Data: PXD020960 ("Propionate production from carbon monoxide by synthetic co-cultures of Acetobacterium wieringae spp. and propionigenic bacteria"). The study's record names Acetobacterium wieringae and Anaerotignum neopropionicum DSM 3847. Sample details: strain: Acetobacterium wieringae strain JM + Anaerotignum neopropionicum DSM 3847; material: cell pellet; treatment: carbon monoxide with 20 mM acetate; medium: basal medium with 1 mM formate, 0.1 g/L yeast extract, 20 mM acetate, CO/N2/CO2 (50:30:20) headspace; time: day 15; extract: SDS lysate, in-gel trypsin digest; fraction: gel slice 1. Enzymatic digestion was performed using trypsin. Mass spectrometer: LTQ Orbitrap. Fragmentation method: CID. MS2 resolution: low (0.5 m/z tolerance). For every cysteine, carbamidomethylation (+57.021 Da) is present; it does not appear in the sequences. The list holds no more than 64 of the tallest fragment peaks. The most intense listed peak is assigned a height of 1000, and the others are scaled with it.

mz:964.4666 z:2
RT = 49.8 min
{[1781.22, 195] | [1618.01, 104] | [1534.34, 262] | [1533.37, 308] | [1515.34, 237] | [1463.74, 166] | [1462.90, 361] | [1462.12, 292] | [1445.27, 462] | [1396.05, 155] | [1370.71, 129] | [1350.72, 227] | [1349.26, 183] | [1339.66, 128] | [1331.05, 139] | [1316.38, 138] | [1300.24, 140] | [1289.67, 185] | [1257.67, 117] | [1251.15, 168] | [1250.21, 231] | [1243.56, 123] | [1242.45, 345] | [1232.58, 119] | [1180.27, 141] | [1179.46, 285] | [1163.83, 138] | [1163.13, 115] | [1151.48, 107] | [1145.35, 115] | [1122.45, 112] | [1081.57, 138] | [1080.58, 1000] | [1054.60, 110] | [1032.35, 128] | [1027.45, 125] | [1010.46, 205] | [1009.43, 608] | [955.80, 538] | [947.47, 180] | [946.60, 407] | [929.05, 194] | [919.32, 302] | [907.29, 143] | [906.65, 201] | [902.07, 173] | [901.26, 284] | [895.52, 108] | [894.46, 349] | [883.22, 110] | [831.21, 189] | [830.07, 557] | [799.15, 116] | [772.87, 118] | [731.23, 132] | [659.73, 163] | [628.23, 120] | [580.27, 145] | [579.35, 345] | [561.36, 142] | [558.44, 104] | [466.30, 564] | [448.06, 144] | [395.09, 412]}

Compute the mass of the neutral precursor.
1926.919 Da, the result of (m/z minus 1.00728) times 2.

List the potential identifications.
* SVDASFAAVADEWIATM[+15.9949]K | 90%

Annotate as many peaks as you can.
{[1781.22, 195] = none | [1618.01, 104] = none | [1534.34, 262] = none | [1533.37, 308] = none | [1515.34, 237] = none | [1463.74, 166] = none | [1462.90, 361] = none | [1462.12, 292] = none | [1445.27, 462] = none | [1396.05, 155] = none | [1370.71, 129] = none | [1350.72, 227] = none | [1349.26, 183] = none | [1339.66, 128] = none | [1331.05, 139] = none | [1316.38, 138] = none | [1300.24, 140] = none | [1289.67, 185] = none | [1257.67, 117] = none | [1251.15, 168] = none | [1250.21, 231] = none | [1243.56, 123] = none | [1242.45, 345] = none | [1232.58, 119] = y11-H2O+ | [1180.27, 141] = y10+ isotope | [1179.46, 285] = y10+ | [1163.83, 138] = none | [1163.13, 115] = none | [1151.48, 107] = none | [1145.35, 115] = b12-H2O+ | [1122.45, 112] = none | [1081.57, 138] = y9+ isotope | [1080.58, 1000] = y9+ | [1054.60, 110] = none | [1032.35, 128] = none | [1027.45, 125] = none | [1010.46, 205] = y8+ isotope | [1009.43, 608] = y8+ | [955.80, 538] = precursor-H2O++ | [947.47, 180] = none | [946.60, 407] = none | [929.05, 194] = none | [919.32, 302] = b10+ | [907.29, 143] = none | [906.65, 201] = none | [902.07, 173] = b10-H2O+ isotope | [901.26, 284] = b10-H2O+ | [895.52, 108] = y7+ isotope | [894.46, 349] = y7+ | [883.22, 110] = none | [831.21, 189] = none | [830.07, 557] = none | [799.15, 116] = none | [772.87, 118] = none | [731.23, 132] = b8-H2O+ | [659.73, 163] = none | [628.23, 120] = none | [580.27, 145] = y5+ isotope | [579.35, 345] = y5+ | [561.36, 142] = y5-H2O+ | [558.44, 104] = none | [466.30, 564] = y4+ | [448.06, 144] = none | [395.09, 412] = y3+}

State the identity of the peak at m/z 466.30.
m/z 466.30 is labelled y4+, which refers to the last 4 residues (ATMK), charge 1+.

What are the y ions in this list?
y3, y4, y5, y7, y8, y9 and y10.

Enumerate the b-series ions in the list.
b10.

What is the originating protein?
Pyruvate:ferredoxin oxidoreductase (nifJ_3, A0A136WEC6, Anaerotignum neopropionicum), residues 901 to 918.